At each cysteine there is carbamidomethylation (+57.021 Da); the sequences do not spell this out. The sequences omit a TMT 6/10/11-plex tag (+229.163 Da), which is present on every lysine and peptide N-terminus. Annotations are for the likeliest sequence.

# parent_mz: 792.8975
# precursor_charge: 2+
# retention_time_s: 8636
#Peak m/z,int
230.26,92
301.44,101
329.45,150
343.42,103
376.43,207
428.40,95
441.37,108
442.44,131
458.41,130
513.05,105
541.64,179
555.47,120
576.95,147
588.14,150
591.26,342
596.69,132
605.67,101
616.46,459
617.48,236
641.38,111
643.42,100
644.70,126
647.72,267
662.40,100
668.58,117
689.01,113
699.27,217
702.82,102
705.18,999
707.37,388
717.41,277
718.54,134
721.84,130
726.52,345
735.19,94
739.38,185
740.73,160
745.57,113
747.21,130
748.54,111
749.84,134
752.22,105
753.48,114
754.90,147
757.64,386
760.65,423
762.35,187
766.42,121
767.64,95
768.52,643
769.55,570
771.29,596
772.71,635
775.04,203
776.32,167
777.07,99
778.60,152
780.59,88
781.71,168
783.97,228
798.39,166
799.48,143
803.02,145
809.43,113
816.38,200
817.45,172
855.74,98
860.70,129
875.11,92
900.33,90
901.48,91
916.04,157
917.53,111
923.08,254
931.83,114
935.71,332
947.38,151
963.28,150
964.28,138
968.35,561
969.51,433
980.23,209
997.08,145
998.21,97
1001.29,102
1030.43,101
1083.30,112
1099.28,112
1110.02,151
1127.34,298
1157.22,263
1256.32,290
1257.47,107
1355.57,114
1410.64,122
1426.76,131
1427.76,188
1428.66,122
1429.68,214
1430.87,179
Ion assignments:
ion	m/z
y10	1157.22
y11 +V	1256.32
b3 +VVC	588.14
b5 +GM	776.32
b7 +FG	980.23
b8 +F	1127.34
prec-H2O^2+	783.97
y11 isotope	1257.47
Candidates, best first: {"VVCGMFGFPGER": "90%"}
Modifications: only the fixed ones
Precursor error: +0.8 ppm
Matched intensity: 9%
Bonds covered: 6 of 11
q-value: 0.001
Taxon: Homo sapiens

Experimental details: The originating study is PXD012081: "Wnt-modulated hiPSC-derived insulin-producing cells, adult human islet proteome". Species: Homo sapiens. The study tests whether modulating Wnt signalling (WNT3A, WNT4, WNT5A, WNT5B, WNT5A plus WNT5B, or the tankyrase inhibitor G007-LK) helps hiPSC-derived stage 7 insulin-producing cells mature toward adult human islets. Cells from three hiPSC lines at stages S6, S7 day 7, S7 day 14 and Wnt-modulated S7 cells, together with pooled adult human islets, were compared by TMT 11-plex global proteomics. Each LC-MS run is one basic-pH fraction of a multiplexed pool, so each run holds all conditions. Sample conditions: run type: fraction series; material: hiPSC-derived pancreatic endocrine cells and adult pancreatic islets (mixed in TMT pool); extract: basic pH reversed-phase peptide fraction. Enzyme used for proteolysis: trypsin. The spectra come from Orbitrap Fusion, and fragmentation was by CID. Fragment m/z values are accurate only to about 0.5.